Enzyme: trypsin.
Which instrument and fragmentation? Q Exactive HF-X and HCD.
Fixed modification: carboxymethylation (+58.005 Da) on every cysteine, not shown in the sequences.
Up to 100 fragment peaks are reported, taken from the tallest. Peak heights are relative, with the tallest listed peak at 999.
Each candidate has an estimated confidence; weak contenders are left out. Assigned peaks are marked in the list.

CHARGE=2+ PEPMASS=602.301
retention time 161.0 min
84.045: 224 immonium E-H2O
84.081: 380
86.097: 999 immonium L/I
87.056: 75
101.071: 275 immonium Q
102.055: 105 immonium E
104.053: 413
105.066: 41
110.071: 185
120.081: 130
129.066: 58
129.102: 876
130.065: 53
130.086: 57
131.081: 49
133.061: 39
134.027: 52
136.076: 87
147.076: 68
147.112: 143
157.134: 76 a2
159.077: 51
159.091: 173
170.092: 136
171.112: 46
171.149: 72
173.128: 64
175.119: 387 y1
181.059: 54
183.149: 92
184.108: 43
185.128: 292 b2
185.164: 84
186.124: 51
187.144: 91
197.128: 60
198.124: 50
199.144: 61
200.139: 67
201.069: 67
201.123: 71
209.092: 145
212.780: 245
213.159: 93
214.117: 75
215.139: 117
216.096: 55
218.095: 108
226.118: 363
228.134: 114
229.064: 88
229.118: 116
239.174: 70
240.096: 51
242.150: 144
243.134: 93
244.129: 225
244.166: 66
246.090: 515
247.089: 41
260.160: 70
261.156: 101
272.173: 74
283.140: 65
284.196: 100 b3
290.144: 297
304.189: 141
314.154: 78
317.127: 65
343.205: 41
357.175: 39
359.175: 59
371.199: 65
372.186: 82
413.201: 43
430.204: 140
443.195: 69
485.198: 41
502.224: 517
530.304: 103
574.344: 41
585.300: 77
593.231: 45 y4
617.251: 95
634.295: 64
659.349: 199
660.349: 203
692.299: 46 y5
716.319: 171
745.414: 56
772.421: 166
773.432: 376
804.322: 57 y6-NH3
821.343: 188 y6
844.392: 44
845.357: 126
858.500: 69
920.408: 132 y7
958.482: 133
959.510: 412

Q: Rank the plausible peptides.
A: LAVVEVQCER
Confidence: good, 90%
Lower-ranked matches: none

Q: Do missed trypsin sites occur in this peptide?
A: There are none.